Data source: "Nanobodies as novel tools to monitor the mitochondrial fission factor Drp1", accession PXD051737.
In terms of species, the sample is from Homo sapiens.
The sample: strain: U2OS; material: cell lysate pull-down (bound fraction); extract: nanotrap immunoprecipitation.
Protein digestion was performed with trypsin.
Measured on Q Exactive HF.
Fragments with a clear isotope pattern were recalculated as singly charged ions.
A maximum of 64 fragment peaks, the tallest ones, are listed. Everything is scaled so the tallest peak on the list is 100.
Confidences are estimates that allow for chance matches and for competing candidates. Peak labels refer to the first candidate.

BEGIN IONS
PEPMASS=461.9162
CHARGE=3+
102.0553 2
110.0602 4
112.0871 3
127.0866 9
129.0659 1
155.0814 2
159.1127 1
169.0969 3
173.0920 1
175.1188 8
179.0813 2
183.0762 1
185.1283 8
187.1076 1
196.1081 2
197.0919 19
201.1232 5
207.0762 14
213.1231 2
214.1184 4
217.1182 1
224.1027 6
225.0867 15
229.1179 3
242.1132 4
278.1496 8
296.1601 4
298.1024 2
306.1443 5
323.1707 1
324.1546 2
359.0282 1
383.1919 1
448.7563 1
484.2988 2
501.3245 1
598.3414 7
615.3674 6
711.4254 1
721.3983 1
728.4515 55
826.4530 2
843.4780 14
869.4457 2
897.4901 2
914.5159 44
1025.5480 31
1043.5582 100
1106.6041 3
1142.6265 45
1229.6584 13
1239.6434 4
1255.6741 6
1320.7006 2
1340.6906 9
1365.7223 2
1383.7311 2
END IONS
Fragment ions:
| m/z | ion |
|---|---|
| 102.0553 | E immonium |
| 112.0871 | R-NH3 immonium |
| 127.0866 | a_1 |
| 155.0814 | b_1 |
| 159.1127 | int. SV-CO |
| 169.0969 | int. SV-H2O |
| 175.1188 | y_1 |
| 187.1076 | int. SV |
| 201.1232 | int. VE-CO |
| 214.1184 | a_2 |
| 224.1027 | b_2-H2O |
| 225.0867 | b_2-NH3 |
| 229.1179 | int. VE |
| 242.1132 | b_2 |
| 323.1707 | b_3-H2O |
| 324.1546 | b_3-NH3 |
| 448.7563 | y_8-H2O(2+) |
| 484.2988 | y_4-NH3 |
| 501.3245 | y_4 |
| 598.3414 | y_5-NH3 |
| 615.3674 | y_5 |
| 711.4254 | y_6-NH3 |
| 728.4515 | y_6 |
| 826.4530 | y_7-NH3 |
| 843.4780 | y_7 |
| 897.4901 | y_8-NH3 |
| 914.5159 | y_8 |
| 1025.5480 | y_9-H2O |
| 1043.5582 | y_9 |
| 1142.6265 | y_10 |
| 1229.6584 | y_11 |
| 1383.7311 | precursor |
Best match: [+26.0157]-QSVEADINGLRR
Conf.: 85%
Alternatives: nothing close
Precursor neutral mass: 1382.727 Da
Order taken from the database: G9-R11